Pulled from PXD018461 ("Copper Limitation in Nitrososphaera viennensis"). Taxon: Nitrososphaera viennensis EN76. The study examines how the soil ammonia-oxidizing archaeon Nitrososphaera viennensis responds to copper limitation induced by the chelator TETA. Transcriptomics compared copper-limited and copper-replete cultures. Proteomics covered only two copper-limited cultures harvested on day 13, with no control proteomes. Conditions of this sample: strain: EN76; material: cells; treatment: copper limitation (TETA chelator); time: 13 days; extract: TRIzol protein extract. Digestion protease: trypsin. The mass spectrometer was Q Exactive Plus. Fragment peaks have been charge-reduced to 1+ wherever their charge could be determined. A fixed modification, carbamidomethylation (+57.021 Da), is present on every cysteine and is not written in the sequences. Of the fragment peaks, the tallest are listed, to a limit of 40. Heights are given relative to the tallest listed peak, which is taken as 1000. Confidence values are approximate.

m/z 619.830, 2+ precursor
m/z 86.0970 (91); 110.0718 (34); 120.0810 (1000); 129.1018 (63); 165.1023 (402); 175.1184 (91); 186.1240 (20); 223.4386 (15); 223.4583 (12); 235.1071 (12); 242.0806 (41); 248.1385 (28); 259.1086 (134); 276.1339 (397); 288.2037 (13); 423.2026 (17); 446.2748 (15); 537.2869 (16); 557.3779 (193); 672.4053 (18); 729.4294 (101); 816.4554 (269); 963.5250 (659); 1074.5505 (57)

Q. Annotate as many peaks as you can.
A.
immonium F	120.0810
y9	963.5250
b2	276.1339
y8	816.4554
y5	557.3779
b2-NH3	259.1086
y7	729.4294
immonium L/I	86.0970
y1	175.1184
y10-NH3	1074.5505
a2	248.1385
y6	672.4053
b3	423.2026
y10-H2O++	537.2869
y2	288.2037
internal FS	235.1071

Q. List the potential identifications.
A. FQFSGDGLVIR
Probability correct: 99%

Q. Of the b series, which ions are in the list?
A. b2 and b3.

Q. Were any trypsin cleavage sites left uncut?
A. No.

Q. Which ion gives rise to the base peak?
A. The ion observed at m/z 120.0810 is immonium F. It represents the immonium ion of phenylalanine.

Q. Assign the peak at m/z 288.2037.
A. The annotation at m/z 288.2037 is y2, which stands for the last 2 residues (IR), charge 1+.